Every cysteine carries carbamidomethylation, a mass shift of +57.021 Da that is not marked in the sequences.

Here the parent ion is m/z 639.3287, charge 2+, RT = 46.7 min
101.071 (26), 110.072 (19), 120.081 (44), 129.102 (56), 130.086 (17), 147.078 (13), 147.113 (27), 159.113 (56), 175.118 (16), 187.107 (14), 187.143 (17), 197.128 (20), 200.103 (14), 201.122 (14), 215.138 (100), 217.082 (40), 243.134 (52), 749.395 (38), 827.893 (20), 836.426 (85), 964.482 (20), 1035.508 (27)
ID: EIAQSGMVSLSR [highly likely, 90%]
Mods: none | Formula: C52H92N16O19S | Precursor mass error: -1.3 ppm | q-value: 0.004 | Observed mass: 1276.643 Da | Residues whose order the peaks leave open: E1-I2, G6-S11
Peak assignments:
ion	m/z
y1	175.118
y7	749.395
y8	836.426
y9	964.482
y10	1035.508
b2	243.134
a2	215.138
int. VS-28	159.113
int. VS	187.107
int. AQ	200.103
int. SL	201.122
immonium Q	101.071

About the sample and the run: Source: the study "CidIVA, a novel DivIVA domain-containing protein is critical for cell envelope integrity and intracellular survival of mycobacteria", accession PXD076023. The sample: organism: Mycobacterium smegmatis; material: cell lysate immunoprecipitate; treatment: anti-FLAG pull-down; time: 12 h growth. Cleavage enzyme: trypsin. Fragmentation was carried out by HCD, with orbitrap as the instrument.